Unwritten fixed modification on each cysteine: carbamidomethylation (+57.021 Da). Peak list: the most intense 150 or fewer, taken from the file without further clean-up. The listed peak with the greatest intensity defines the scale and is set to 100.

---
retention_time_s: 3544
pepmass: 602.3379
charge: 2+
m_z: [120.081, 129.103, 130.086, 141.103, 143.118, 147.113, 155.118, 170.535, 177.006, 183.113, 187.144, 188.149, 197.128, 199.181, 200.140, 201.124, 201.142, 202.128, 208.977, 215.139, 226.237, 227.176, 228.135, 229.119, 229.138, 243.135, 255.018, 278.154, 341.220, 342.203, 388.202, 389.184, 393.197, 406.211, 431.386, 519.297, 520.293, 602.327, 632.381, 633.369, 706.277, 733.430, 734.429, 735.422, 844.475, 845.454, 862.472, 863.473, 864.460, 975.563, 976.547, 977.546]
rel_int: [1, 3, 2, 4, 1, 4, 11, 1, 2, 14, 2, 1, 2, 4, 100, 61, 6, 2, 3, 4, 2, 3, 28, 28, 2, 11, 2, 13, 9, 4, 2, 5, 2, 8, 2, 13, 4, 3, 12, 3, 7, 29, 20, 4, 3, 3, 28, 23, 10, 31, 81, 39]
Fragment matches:
147.113	y1
278.154	y2
406.211	y3
519.297	y4
632.381	y5
733.430	y6
862.472	y7
975.563	y8
229.119	b2
342.203	b3
129.103	y1-H2O
130.086	y1-NH3
388.202	y3-H2O
389.184	y3-NH3
845.454	y7-NH3
201.124	a2
187.144	internal-TL-CO
197.128	internal-TL-H2O
199.181	internal-IL-CO
215.139	internal-TL
227.176	internal-IL
243.135	internal-LE
202.128	a2 iso1
734.429	y6 iso1
863.473	y7 iso1
Best match: N(+0.98)ILETLLQMK
Reliability: 0.99
Other contenders: nothing close
Calculated mass: 1202.6581 Da | Intensity explained: 48% | Bonds covered: 8 of 9 | Protein match: Small ribosomal subunit protein mS35 (MRPS35, P82673) | Taxon: Homo sapiens | Order not shown by the fragments: N1-I2

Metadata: The sample analysed here came from Homo sapiens. Protein digestion was performed with trypsin. Fragmentation type: HCD.